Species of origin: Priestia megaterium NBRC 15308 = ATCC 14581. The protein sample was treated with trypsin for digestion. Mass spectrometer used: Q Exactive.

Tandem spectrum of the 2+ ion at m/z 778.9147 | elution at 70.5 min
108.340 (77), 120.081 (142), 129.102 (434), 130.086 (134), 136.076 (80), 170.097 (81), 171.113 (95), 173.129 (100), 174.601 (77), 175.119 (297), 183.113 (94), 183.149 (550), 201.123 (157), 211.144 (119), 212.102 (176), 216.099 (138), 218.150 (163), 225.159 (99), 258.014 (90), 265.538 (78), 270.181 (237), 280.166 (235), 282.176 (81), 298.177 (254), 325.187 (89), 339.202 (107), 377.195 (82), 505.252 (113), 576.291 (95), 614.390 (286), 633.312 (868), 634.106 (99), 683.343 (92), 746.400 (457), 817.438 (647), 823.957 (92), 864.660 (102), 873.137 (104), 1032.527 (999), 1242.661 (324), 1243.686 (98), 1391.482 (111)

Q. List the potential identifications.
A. VTNPISQALGAQAMR, firm

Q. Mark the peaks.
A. [(171.113, "int(LG)"), (173.129, "a2+"), (175.119, "y1+"), (183.113, "b2-H2O+"), (183.149, "int(PI-CO)"), (201.123, "b2+"), (211.144, "int(PI)"), (212.102, "int(NP)"), (216.099, "int(TN)"), (280.166, "int(PIS-H2O)"), (298.177, "int(PIS)"), (325.187, "int(NPI)"), (377.195, "y3+"), (505.252, "y4+"), (576.291, "y5+"), (633.312, "y6+"), (746.400, "y7+"), (817.438, "y8+"), (1032.527, "y10+"), (1242.661, "y12+")]

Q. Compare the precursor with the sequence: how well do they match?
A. Using the theoretical m/z of 778.9143, one obtains an error of +0.5 ppm.

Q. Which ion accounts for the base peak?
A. That's y10+ at m/z 1032.527, in other words the last 10 residues (SQALGAQAMR), charge 1+.

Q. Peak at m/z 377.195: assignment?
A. Identity of m/z 377.195: y3+ - the last 3 residues (AMR), charge 1+.

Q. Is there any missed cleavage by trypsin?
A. The peptide contains none.